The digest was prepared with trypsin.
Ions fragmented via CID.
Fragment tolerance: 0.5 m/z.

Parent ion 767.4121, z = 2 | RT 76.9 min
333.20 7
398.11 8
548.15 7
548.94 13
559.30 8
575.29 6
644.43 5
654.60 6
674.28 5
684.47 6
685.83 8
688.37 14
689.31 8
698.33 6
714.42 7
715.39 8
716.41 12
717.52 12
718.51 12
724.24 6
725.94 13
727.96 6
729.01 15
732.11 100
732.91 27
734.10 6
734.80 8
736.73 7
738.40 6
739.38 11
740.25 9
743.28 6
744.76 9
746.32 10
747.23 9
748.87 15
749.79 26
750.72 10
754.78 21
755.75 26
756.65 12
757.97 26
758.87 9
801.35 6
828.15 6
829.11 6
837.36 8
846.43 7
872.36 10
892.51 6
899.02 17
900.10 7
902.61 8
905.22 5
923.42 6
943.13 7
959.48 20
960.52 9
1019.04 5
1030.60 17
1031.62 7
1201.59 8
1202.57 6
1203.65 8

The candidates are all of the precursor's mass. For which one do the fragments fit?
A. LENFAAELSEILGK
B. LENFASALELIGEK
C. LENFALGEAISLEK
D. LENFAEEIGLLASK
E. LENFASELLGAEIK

Option B. b and y ions that find a matching peak: 4 for A, 11 for B, 5 for C, 3 for D and 5 for E.

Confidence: 99%
Peak annotations: [(333.20, "y3"), (559.30, "y5"), (575.29, "b5"), (644.43, "b6-H2O"), (688.37, "y6"), (689.31, "y6 isotope"), (715.39, "b7-H2O"), (716.41, "b7-NH3"), (801.35, "y7"), (846.43, "b8"), (872.36, "y8"), (959.48, "y9"), (960.52, "y9 isotope"), (1030.60, "y10"), (1031.62, "y10 isotope"), (1201.59, "b11"), (1202.57, "b11 isotope")]